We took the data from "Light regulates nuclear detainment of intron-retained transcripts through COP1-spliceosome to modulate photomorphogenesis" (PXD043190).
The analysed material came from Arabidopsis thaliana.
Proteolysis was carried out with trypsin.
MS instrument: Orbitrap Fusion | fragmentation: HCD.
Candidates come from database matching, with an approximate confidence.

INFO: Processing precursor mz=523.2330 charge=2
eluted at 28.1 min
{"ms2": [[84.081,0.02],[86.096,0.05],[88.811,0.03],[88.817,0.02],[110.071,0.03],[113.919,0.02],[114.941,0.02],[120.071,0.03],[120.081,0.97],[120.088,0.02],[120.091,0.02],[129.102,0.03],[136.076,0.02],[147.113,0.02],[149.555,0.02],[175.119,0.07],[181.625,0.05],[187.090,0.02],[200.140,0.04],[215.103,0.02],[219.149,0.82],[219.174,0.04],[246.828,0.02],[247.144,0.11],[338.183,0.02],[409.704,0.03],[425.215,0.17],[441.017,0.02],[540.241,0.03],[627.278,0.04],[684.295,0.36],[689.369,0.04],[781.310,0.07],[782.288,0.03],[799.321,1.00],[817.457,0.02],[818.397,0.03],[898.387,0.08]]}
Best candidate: FVDGSDSYR - 0.99
Modifications: none
Molecular formula: C45H64N12O17
Monoisotopic mass: 1044.4512 Da
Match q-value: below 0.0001
Observed mass: 1044.451 Da
Stretches of unproven order: none
Ion assignments:
120.081 → immonium F
136.076 → immonium Y
175.119 → y1
215.103 → internal-VD
219.149 → a2
247.144 → b2
338.183 → y2
425.215 → y3
540.241 → y4
627.278 → y5
684.295 → y6
781.310 → y7-H2O
782.288 → y7-NH3
799.321 → y7
898.387 → y8